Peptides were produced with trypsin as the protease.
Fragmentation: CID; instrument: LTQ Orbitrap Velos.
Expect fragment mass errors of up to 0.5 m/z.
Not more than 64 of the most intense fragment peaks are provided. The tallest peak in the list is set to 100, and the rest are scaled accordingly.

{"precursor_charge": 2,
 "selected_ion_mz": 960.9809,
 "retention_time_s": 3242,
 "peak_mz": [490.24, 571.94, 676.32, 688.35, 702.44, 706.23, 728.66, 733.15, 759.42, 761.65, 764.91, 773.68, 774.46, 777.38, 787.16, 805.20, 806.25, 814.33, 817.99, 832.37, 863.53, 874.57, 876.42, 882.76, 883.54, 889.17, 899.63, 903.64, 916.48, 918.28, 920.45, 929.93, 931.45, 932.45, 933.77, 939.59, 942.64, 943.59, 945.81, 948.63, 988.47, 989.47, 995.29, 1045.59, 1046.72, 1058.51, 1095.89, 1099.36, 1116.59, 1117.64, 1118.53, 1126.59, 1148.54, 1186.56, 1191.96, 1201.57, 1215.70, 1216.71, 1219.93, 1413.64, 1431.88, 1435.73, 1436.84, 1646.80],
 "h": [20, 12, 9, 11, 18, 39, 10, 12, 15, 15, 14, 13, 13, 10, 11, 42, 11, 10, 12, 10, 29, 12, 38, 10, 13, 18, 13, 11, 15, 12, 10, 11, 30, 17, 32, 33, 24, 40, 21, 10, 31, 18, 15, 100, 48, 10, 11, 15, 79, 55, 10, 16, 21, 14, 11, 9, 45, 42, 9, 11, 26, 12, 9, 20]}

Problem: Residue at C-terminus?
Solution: Lysine, K.

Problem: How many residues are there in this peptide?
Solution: Peptide length = 20 residues.

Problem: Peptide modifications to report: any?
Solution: No, none.

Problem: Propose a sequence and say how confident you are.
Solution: AAVDEGYVAGGGTALVDVEK
Probability: 99%

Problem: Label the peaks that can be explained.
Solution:
| m/z | ion |
|---|---|
| 490.24 | y4 |
| 688.35 | b7-H2O |
| 702.44 | y6 |
| 706.23 | b7 |
| 777.38 | a8 |
| 805.20 | b8 |
| 806.25 | b8 M+1 |
| 874.57 | y8 |
| 876.42 | b9 |
| 931.45 | y9 |
| 932.45 | y9 M+1 |
| 988.47 | y10 |
| 989.47 | y10 M+1 |
| 1045.59 | y11 |
| 1046.72 | y11 M+1 |
| 1116.59 | y12 |
| 1117.64 | y12 M+1 |
| 1148.54 | b13 |
| 1201.57 | b14-H2O |
| 1215.70 | y13 |
| 1216.71 | y13 M+1 |
| 1413.64 | b16-H2O |
| 1435.73 | y15 |
| 1436.84 | y15 M+1 |

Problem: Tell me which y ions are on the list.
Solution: y4, y6, y8, y9, y10, y11, y12, y13 and y15.

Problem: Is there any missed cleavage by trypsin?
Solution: No missed sites.